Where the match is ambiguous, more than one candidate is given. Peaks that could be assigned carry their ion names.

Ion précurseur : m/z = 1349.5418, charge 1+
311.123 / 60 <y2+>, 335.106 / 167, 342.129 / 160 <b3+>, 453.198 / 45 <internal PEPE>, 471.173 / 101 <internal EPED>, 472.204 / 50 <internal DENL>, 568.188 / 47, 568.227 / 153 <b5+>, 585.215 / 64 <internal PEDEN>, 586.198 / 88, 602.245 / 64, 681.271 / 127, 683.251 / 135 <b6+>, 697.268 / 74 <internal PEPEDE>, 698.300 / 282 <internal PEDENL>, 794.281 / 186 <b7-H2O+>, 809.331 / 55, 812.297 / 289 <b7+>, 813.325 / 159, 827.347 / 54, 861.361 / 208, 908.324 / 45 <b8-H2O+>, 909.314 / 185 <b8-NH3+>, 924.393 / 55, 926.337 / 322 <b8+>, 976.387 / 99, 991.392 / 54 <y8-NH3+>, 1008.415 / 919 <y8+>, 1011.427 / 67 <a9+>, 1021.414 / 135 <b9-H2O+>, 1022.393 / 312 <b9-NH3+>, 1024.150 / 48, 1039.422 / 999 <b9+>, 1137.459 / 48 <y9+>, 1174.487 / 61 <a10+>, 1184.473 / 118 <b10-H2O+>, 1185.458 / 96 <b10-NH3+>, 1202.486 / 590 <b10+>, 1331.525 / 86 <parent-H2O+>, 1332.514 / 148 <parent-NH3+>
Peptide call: DPEPEDENLYE, near certain
Modified residues: none; Calculated mass: 1348.5307 Da; Cleavages seen: 8 of 10; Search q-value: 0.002; Protein's organism: Homo sapiens; Measured neutral mass: 1348.535 Da

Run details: Organism(s): Homo sapiens. Which protease was used? None; the peptides were measured undigested. Frag. method: HCD.